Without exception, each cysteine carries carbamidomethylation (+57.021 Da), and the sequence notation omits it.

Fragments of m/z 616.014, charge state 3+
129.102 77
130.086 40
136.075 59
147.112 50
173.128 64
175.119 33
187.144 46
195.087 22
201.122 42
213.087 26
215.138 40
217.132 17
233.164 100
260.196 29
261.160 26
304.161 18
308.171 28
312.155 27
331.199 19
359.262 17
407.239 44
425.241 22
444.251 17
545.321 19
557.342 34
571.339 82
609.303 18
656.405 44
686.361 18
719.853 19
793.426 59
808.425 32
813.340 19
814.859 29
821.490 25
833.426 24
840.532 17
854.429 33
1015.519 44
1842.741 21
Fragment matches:
ion	m/z
y1 +K	147.112
y2 +L	260.196
y3 +V	359.262
y5 +PD	571.339
y7 +HI	821.490
y12^2	686.361
y14^2 +TL	793.426
b2 +IF	261.160
y1-H2O	129.102
y1-NH3	130.086
a2	233.164
int(GHI)	308.171
int(PDV)	312.155
Leading candidate: IFTLENGHIHIPDVLK
Reliability: 90%
PTMs: none
Formula: C86H136N22O23
Matched intensity: 41%
Cleavages seen: 7 of 15
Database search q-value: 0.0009
Source protein: Riboflavin biosynthesis protein RibD (BATR1942_09520, A0ABN3ZES1)
Location: 262-277
Precursor neutral mass: 1845.020 Da
Residues the ladder does not order: I1-F2, T3-L4, E5-I9, H10-I11, P12-D13

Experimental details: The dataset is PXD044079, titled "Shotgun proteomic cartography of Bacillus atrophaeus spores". Origin (species): Bacillus atrophaeus ATCC 9372. Conditions of this sample: strain: ATCC 9372; material: spores; extract: SDS-PAGE single band, trypsin digest. Proteins were digested with trypsin. The measurements were made on Q Exactive HF.